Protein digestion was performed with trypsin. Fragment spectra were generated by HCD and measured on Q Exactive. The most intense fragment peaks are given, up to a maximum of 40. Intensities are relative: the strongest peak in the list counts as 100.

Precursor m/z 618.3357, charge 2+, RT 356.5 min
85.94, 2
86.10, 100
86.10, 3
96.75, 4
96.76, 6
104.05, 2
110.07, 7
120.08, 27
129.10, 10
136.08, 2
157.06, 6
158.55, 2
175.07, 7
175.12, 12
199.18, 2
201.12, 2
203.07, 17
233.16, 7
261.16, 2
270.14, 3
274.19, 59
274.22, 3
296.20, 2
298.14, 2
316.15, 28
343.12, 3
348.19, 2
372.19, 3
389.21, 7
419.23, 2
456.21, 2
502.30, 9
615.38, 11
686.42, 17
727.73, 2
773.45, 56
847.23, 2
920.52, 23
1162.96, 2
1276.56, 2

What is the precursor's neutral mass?
M = (m/z − 1.00728) × 2 = 1234.657 Da.

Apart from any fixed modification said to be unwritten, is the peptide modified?
The answer is no.

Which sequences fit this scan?
SDLFSALIDVR
Probability: 99%

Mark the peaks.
{"86.10": "immonium L/I", "274.19": "y2", "773.45": "y7", "316.15": "b3", "120.08": "immonium F", "920.52": "y8", "203.07": "b2", "686.42": "y6", "175.12": "y1", "615.38": "y5", "502.30": "y4", "233.16": "internal LF-CO", "389.21": "y3", "175.07": "a2", "372.19": "y3-NH3", "348.19": "internal LFS", "261.16": "internal LF", "298.14": "b3-H2O", "419.23": "internal LFSA"}

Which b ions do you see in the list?
b2 and b3.